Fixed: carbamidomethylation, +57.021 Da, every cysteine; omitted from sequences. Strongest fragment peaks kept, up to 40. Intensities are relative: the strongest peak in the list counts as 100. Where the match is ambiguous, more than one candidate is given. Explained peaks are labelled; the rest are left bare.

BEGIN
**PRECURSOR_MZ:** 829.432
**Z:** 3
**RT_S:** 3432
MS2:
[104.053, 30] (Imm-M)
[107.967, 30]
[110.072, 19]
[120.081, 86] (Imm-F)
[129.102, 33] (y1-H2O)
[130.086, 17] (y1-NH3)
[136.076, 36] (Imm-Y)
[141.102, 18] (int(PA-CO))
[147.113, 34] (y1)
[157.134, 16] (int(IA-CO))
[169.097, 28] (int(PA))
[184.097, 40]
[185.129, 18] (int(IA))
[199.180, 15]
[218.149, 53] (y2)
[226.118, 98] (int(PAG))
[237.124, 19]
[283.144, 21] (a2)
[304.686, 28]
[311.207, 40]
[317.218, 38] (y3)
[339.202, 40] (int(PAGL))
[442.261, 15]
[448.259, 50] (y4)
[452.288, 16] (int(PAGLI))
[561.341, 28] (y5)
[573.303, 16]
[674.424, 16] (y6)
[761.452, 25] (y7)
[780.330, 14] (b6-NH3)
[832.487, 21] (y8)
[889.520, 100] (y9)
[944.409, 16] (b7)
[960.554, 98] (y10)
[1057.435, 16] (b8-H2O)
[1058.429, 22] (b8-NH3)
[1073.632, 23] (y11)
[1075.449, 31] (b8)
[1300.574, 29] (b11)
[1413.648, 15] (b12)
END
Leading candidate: FYNSGK[Succinyl]FMPAGLIAGASLLMVAK
Estimated probability: 99%
Other contenders: nothing close
Elemental formula: C115H180N26O31S2
Monoisotopic mass: 2485.2749 Da
Matched intensity: 83%
Bonds covered: 14 of 22
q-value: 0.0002
Protein match: Transmembrane protein 14C (Tmem14c, Q9CQN6)
Residues: 81-103
Taxon: Mus musculus
Observed mass: 2485.274 Da
Residues the ladder does not order: F1-F7, P9-G11

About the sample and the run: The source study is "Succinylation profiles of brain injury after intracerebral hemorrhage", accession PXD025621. In terms of species, the sample is from Mus musculus. Experimental condition: strain: C57BL/6; material: brain tissue; treatment: sham (saline injection); time: 3 days after surgery; extract: succinyllysine-enriched peptides. Digestion protease: trypsin. Peptides were fragmented with HCD and the spectra were recorded on Q Exactive HF.